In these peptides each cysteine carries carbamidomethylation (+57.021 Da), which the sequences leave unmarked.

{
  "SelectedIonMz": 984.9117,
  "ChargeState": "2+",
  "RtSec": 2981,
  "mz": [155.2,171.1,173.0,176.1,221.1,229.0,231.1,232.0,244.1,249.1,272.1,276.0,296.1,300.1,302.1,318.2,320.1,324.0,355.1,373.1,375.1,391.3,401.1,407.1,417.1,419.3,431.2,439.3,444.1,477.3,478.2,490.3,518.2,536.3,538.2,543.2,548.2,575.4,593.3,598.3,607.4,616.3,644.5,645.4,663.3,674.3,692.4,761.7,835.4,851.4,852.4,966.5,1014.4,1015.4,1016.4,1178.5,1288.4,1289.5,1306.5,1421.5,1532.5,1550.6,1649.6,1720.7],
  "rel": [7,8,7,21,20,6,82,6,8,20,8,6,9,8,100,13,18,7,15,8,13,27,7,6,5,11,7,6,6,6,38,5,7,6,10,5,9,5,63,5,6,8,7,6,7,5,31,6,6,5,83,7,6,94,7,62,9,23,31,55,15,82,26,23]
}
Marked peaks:
  155.2 y1 +K[Label:13C(6)15N(2)]
  318.2 y2 +Y
  478.2 y3 +C
  593.3 y4 +D
  692.4 y5 +V
  852.4 y6 +C
  1015.4 y7 +Y
  1178.5 y8 +Y
  1306.5 y9 +Q
  1421.5 y10 +D
  1550.6 y11 +E
  1649.6 y12 +V
  1720.7 y13 +A
  249.1 b2 +FT
  320.1 b3 +A
  419.3 b4 +V
  548.2 b5 +E
  663.3 b6 +D
  300.1 y2-H2O
  575.4 y4-H2O
  674.3 y5-H2O
  835.4 y6-NH3
  1289.5 y9-NH3
  231.1 b2-H2O
  302.1 b3-H2O
  401.1 b4-H2O
  221.1 a2
  391.3 a4
  1016.4 y7 M+1
Best hit: FTAVEDQYYCVDCYK[Label:13C(6)15N(2)]
Confidence: very high, 99%
Chemical formula: C81[13C]6H121N17[15N]2O29S2 | Calculated monoisotopic mass: 1967.8161 Da | Error: -3.7 ppm | Share of listed intensity explained: 78% | Bonds covered: 13 of 14 | Source protein: Four and a half LIM domains protein 1 (FHL1, Q13642) | Residues: 200-214 | Precursor neutral mass: 1967.809 Da | Order not fixed by the main ion series: F1-T2

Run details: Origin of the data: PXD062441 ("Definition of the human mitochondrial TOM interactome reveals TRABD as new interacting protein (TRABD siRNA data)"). Biological source: Homo sapiens. Experimental condition: strain: HEK293 Flp-In T-REx; material: whole cell lysate; medium: SILAC DMEM high glucose with 10% dialyzed FBS; time: 72 h after siRNA transfection; silac mix: TRABD siRNA versus non-targeting siRNA. The proteins underwent trypsin digestion. The measurements used Orbitrap Ascend as the mass spectrometer and HCD for fragmentation. Fragments were measured at unit resolution, so match them within 0.5 m/z.